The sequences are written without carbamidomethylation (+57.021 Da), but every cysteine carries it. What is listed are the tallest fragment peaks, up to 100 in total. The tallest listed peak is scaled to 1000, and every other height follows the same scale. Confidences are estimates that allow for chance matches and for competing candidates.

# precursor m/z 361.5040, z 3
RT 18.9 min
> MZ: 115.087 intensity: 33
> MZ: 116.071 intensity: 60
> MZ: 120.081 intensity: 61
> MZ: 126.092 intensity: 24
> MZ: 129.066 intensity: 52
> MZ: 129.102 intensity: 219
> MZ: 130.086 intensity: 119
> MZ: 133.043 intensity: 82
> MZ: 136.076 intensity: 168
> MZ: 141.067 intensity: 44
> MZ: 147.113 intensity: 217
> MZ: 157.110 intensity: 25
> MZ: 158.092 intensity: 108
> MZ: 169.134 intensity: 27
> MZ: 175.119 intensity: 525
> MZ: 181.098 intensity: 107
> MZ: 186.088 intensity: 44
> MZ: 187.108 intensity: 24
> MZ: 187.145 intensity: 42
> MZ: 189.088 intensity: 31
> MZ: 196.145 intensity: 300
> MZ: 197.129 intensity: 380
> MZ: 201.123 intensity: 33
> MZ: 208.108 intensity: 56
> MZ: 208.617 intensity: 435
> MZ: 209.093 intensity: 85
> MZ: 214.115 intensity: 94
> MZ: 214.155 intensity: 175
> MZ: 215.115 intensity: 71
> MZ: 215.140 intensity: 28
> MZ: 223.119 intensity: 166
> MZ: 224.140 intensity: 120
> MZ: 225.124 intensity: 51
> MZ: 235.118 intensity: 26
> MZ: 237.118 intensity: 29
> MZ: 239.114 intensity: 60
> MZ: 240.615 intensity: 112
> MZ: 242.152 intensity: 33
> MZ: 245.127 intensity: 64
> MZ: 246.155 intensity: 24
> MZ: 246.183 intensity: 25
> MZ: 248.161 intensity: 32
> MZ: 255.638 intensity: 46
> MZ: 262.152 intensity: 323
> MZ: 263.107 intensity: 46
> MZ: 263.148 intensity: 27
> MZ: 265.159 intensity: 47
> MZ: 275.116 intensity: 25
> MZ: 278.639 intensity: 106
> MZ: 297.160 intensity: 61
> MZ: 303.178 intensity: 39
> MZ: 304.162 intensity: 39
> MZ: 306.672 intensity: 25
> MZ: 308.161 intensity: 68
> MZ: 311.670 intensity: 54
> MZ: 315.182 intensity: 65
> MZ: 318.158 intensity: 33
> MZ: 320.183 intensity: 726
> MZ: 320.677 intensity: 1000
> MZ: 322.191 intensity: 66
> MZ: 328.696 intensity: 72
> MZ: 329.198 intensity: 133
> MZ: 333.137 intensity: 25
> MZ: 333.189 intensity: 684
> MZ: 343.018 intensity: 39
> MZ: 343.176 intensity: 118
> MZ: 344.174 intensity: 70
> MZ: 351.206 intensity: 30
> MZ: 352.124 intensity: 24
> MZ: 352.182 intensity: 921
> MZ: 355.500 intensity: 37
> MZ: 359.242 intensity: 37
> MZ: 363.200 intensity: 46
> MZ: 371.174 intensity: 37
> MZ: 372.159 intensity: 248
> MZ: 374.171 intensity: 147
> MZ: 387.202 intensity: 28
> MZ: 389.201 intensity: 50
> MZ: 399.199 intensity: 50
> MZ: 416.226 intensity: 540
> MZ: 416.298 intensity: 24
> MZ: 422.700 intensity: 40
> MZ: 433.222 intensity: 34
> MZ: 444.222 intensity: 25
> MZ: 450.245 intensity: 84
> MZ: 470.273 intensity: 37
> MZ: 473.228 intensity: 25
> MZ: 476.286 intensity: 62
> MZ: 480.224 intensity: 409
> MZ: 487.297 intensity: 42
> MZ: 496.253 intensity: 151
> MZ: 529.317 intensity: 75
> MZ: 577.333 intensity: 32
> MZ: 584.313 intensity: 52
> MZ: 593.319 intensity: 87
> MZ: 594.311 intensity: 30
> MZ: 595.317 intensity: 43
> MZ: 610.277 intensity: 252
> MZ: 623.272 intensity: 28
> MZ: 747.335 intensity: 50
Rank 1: HTPHCQFR
ID confidence: 90%
PTMs: only the fixed ones
Calculated mass: 1081.4876 Da
Precursor mass error: +2.4 ppm
Cleavages seen: 6 of 7
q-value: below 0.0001
Measured neutral mass: 1081.490 Da
Residues the ladder does not order: H1-T2
Fragment assignments:
120.08 → imm(F)
133.04 → imm(C(cam))
157.11 → y1-H2O+
158.09 → y1-NH3+
175.12 → y1+
237.12 → b4++
239.11 → b2+
318.16 → b3-H2O+
322.19 → y2+
355.50 → precursor-H2O+++
372.16 → b6-H2O++
374.17 → y5++
422.70 → y6++
433.22 → y3-NH3+
450.25 → y3+
473.23 → b4+
610.28 → y4+
747.34 → y5+

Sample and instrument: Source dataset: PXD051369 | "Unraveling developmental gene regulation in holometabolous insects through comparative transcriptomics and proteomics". Organism(s): Bombyx mori. Sample details: material: whole animal; time: pupa, day 3 post-pupation; stage: pupa. The digestion used trypsin. Fragmentation by HCD; spectra measured on Orbitrap Exploris 480.